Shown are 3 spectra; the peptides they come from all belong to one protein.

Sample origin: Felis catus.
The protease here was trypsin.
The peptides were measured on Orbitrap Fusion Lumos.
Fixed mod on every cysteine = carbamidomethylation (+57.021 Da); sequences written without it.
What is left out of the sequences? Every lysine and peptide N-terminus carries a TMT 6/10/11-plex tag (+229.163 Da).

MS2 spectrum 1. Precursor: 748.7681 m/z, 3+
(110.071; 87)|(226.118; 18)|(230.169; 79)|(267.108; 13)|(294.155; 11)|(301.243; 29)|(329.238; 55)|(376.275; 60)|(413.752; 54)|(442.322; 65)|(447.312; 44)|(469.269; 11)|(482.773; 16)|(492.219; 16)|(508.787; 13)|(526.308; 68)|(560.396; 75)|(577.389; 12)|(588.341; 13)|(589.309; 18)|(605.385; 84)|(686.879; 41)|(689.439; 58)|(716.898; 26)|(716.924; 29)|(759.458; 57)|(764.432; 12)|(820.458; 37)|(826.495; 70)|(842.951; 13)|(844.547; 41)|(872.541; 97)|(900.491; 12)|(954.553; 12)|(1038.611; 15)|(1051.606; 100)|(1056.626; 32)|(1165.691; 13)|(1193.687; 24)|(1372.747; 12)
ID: VIYPGLPSHPQHELAK
Confidence: 99%
Fragment annotation:
- 110.071: H immonium
- 226.118: int PQ
- 230.169: tag ion
- 267.108: int HE
- 301.243: a1
- 329.238: b1
- 376.275: y1
- 413.752: y5^2
- 442.322: b2
- 447.312: y2
- 469.269: y6-17^2
- 492.219: int PQHE
- 526.308: y7^2
- 560.396: y3
- 577.389: a3
- 588.341: b9-18^2
- 589.309: int PGLPSH
- 605.385: b3
- 686.879: y10^2
- 689.439: y4
- 759.458: b5
- 820.458: y13^2
- 826.495: y5
- 842.951: b13^2
- 844.547: a6
- 872.541: b6
- 954.553: y6
- 1038.611: b8-18
- 1051.606: y7
- 1056.626: b8
- 1165.691: a9
- 1193.687: b9
- 1372.747: y10

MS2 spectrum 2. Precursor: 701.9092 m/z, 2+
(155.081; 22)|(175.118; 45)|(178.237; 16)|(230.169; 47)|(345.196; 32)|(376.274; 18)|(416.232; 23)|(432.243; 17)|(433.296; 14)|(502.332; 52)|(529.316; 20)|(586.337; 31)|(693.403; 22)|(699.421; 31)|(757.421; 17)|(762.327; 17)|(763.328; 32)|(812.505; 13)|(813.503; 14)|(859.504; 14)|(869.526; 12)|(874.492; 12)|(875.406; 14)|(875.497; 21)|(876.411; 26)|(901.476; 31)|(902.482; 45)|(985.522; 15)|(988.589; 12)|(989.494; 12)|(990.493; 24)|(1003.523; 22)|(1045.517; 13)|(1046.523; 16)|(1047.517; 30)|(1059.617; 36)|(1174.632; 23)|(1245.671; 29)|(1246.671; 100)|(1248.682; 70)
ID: DALGISDTLIR
Confidence: 99%
Fragment annotation:
- 175.118: y1
- 230.169: tag ion
- 345.196: b1
- 416.232: b2
- 502.332: y4
- 529.316: b3
- 586.337: b4
- 699.421: b5
- 874.492: y8
- 901.476: b7

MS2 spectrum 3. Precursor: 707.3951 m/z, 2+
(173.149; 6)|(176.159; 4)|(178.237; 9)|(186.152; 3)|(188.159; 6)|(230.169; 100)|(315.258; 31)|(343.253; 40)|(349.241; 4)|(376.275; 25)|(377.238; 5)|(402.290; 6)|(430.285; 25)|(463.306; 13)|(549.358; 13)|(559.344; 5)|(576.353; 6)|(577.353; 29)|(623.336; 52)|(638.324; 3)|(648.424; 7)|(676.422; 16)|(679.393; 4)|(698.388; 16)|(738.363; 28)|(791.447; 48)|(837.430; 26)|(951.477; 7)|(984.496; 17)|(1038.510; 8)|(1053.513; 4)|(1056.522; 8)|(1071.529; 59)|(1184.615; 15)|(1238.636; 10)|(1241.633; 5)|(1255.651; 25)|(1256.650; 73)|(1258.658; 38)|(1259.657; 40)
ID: ISFVDCSK
Confidence: 99%
Fragment annotation:
- 230.169: tag ion
- 315.258: a1
- 343.253: b1
- 376.275: y1
- 402.290: a2
- 430.285: b2
- 463.306: y2
- 549.358: a3
- 559.344: b3-18
- 577.353: b3
- 623.336: y3
- 648.424: a4
- 676.422: b4
- 698.388: precursor-18^2
- 738.363: y4
- 791.447: b5
- 837.430: y5
- 951.477: b6
- 984.496: y6
- 1038.510: b7
- 1053.513: y7-18
- 1071.529: y7

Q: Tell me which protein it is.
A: Cystathionine gamma-lyase (CTH, A0ABI7Y2U1).

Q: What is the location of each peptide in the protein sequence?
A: ISFVDCSK (132-139), VIYPGLPSHPQHELAK (289-304), DALGISDTLIR (365-375).

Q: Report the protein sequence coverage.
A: 9% of the sequence (35 out of 405 residues).